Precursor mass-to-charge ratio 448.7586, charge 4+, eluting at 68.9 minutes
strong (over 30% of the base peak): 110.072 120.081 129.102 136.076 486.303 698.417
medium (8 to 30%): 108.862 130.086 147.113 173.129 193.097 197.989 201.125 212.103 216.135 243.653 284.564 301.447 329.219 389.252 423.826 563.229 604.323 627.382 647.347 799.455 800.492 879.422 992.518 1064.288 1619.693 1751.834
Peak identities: y1 +K = 147.11; y3 +NK = 389.25; y4 +P = 486.30; y4²⁺ = 243.65; b2 +SK = 216.14; b3 +L = 329.22; b10²⁺ = 604.32; y1-H2O = 129.10; y1-NH3 = 130.09; imm(F) = 120.08; imm(Y) = 136.08
Top candidate: SKLDFLRPYSVPNKK (0.90)
Modifications: none; Calculated monoisotopic mass: 1791.0043 Da; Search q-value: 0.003; Protein match: Proteasome subunit beta type-7 (PSMB7, A1XQU1); Organism: Sus scrofa; Neutral mass: 1791.005 Da

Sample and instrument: The sample derives from Sus scrofa domesticus. The protein sample was treated with trypsin for digestion. Acquired on Q Exactive HF with HCD.